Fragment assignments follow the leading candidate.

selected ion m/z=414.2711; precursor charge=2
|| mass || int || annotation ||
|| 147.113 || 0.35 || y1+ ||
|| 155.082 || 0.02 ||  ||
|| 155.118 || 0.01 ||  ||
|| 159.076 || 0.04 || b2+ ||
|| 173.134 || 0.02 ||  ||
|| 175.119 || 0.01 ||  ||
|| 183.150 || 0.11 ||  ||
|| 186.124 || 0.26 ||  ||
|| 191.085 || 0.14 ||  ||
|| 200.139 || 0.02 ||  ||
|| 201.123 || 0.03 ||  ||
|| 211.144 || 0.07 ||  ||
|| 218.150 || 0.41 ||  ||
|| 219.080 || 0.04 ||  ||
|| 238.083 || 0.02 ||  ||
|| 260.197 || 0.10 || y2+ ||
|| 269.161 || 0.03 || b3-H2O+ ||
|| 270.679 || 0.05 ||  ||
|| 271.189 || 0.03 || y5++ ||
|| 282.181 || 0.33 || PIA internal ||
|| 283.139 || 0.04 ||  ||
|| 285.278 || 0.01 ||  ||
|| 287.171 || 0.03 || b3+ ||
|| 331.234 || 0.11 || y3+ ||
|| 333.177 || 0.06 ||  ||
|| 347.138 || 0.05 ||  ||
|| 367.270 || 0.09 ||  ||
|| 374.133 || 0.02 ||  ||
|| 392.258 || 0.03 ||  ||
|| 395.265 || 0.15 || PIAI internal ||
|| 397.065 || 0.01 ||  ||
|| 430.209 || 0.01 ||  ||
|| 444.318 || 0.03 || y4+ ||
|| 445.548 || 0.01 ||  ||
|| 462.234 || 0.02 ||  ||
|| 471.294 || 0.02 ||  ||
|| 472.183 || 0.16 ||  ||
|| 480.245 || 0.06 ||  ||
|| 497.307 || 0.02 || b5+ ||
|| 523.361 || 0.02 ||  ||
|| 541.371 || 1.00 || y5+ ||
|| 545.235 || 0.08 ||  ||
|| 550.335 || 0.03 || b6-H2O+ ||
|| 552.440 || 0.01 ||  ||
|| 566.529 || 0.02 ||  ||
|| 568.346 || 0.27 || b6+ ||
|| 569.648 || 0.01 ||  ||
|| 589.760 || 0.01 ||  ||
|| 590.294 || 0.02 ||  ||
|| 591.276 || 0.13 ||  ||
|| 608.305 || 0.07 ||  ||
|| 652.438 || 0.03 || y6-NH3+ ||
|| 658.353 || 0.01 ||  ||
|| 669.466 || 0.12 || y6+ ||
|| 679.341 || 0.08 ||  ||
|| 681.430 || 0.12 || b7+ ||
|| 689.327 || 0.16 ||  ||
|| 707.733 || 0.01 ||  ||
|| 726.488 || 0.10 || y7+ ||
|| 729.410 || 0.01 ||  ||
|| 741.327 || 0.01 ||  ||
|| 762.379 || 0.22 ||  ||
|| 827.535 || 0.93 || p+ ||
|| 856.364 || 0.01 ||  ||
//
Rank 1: TGKPIAIK
Confidence: 0.99
PTMs: none
Chemical formula: C38H70N10O10
Monoisotopic mass: 826.5276 Da
Mass error: +0.0 ppm
Explained intensity: 58%
Backbone bonds with an ion: 7 of 7
Observed mass: 826.528 Da
Order not shown by the fragments: none

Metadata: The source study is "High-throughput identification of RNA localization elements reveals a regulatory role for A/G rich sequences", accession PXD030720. This sample is of Mus musculus origin. Conditions of this sample: material: RNA pull-down eluate from differentiated neuronal cell lysate; extract: desthiobiotinylated RNA affinity purification. Enzyme: trypsin. MS/MS acquired on Q Exactive HF. The peak lists were processed by MaxQuant, which moves fragments of known charge to their 1+ m/z.